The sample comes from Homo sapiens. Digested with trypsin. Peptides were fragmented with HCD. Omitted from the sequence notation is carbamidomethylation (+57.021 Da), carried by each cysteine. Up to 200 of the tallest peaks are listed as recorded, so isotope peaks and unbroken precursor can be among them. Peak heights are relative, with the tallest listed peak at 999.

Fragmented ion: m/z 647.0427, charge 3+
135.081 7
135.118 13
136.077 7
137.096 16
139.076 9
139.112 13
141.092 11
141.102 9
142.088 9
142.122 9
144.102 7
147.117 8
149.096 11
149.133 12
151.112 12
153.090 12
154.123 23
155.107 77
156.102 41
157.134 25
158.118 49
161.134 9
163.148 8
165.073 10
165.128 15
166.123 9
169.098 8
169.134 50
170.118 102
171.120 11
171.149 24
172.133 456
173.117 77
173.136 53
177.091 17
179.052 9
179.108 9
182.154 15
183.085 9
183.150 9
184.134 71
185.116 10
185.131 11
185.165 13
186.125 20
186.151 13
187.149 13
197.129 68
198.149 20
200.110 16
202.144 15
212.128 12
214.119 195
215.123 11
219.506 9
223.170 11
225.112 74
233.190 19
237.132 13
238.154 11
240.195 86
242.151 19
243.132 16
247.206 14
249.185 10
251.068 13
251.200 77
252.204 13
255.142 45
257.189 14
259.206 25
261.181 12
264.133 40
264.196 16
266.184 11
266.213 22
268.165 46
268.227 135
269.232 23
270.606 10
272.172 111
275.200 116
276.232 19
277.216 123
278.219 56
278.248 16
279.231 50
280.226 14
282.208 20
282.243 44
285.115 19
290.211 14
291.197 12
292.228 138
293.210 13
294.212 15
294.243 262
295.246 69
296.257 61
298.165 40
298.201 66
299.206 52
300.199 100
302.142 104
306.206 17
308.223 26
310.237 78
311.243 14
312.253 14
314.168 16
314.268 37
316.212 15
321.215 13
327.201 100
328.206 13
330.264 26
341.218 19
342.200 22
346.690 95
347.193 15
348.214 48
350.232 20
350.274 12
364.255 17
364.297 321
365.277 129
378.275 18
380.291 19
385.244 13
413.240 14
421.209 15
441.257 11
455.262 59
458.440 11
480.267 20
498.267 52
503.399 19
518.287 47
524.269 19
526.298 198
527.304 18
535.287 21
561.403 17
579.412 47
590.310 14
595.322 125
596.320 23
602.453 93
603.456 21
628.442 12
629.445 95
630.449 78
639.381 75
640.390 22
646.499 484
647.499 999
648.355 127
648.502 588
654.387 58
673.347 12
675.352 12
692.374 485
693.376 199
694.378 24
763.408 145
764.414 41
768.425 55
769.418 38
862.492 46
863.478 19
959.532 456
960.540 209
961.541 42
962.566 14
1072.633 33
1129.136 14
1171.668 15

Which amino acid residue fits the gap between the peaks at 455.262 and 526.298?
Observed difference: 71.036. Matching residue: alanine (A). Residue mass: 71.037.

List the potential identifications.
(carb)-AVLQALEVLPVAPPPEPR
Estimated confidence: high, 99%

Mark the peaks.
186.125: a2
214.119: b2
215.123: b2 isotope
255.142: y2-NH3
268.165: PVA internal
272.172: y2
298.165: y5 2+
327.201: b3
328.206: b3 isotope
341.218: VLQ internal
342.200: LEV internal
346.690: y6 2+
347.193: y6 2+ isotope
413.240: ALEV internal
421.209: PPPE internal
455.262: b4
480.267: y9 2+
498.267: y4
526.298: b5
527.304: b5 isotope
595.322: y5
596.320: y5 isotope
639.381: b6
640.390: b6 isotope
675.352: y6-NH3
692.374: y6
693.376: y6 isotope
694.378: y6 2nd isotope
763.408: y7
764.414: y7 isotope
768.425: b7
959.532: y9
960.540: y9 isotope
961.541: y9 2nd isotope
962.566: b9-H2O
1171.668: y11